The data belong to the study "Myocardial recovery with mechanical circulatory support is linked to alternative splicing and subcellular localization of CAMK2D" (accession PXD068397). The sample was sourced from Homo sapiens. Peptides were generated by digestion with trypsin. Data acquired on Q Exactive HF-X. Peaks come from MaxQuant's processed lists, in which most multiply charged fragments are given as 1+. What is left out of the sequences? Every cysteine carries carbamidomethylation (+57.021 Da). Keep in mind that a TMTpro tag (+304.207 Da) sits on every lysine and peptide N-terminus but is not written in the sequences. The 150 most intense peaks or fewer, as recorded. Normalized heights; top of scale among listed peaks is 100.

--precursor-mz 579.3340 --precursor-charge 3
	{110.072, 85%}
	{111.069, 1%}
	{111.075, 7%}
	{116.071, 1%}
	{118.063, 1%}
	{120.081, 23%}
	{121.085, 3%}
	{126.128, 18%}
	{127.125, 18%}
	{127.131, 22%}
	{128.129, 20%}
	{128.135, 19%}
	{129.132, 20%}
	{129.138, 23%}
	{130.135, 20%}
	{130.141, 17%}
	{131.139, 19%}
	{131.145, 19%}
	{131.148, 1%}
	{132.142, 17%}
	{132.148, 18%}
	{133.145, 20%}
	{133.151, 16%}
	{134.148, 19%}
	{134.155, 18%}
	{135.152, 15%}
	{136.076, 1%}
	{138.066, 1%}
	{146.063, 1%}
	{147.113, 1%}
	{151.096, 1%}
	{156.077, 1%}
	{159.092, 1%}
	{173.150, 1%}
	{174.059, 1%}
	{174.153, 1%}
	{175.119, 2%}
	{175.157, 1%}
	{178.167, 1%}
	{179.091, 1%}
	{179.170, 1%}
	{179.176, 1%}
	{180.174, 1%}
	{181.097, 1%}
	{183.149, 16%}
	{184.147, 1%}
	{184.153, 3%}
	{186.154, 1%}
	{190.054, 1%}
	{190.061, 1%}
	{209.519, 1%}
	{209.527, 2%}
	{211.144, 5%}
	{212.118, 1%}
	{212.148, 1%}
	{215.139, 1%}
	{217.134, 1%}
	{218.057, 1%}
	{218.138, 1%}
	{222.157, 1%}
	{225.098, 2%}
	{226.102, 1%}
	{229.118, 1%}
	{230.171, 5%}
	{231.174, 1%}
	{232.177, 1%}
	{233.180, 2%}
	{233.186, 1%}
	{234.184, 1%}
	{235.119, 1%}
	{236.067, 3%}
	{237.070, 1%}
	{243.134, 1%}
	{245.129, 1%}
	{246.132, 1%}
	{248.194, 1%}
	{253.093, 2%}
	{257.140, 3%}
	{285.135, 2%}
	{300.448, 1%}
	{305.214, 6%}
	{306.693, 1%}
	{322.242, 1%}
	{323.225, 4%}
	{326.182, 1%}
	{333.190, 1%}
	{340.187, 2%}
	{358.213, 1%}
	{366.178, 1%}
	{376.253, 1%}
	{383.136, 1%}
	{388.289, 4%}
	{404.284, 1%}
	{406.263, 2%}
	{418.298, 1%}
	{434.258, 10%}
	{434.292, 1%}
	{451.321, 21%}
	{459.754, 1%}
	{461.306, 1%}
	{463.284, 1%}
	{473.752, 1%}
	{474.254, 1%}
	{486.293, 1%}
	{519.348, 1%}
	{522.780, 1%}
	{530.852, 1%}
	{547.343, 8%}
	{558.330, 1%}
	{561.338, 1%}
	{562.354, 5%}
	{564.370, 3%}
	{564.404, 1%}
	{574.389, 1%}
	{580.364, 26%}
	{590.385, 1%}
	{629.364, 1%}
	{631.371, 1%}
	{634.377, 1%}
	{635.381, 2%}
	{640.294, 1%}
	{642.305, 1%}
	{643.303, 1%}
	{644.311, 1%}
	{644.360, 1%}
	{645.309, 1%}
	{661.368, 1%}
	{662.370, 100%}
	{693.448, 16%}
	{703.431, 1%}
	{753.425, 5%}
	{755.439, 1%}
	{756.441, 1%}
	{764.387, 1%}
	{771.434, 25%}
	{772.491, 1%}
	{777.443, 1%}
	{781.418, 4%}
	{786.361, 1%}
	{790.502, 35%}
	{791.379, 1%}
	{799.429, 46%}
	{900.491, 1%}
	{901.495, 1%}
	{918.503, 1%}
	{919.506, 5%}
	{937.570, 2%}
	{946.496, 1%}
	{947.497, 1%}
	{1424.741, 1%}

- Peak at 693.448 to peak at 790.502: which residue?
  The gap amounts to 97.054; the matching residue is proline (P) at residue mass 97.053.

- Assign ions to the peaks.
    451.321 y1
  693.448 y3
  790.502 y4
  937.570 y5
  434.258 b1
  547.343 b2
  662.370 b3
  799.429 b4
  946.496 b5
  473.752 b5++
  434.292 y1-NH3
  562.354 y2-H2O
  772.491 y4-H2O
  644.360 b3-H2O
  781.418 b4-H2O
  406.263 a1
  519.348 a2
  634.377 a3
  771.434 a4
  918.503 a5
  183.149 int(PL-CO)
  211.144 int(PL)
  215.139 int(LE-CO)
  217.134 int(FP-CO)
  225.098 int(DH-CO)
  229.118 int(LD)
  243.134 int(LE)
  245.129 int(FP)
  253.093 int(DH)
  257.140 int(HF-CO)
  285.135 int(HF)
  340.187 int(PLE)
  358.213 int(FPL)
  366.178 int(LDH)
  110.072 immonium H
  120.081 immonium F
  305.214 intact tag
  126.128 reporter
  127.125 reporter
  127.131 reporter
  128.129 reporter
  128.135 reporter
  129.132 reporter
  129.138 reporter
  130.135 reporter
  130.141 reporter
  131.139 reporter
  131.145 reporter
  131.148 reporter
  132.142 reporter
  132.148 reporter
  133.145 reporter
  133.151 reporter
  134.148 reporter
  134.155 reporter
  135.152 reporter
  111.075 immonium H M+1
  121.085 immonium F M+1
  184.153 int(PL-CO) M+1
  212.148 int(PL) M+1
  218.138 int(FP-CO) M+1
  226.102 int(DH-CO) M+1
  246.132 int(FP) M+1
  474.254 b5++ M+1

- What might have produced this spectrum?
  ELDHFPLEK (prob. 99%)

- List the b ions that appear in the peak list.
  b1, b2, b3, b4 and b5.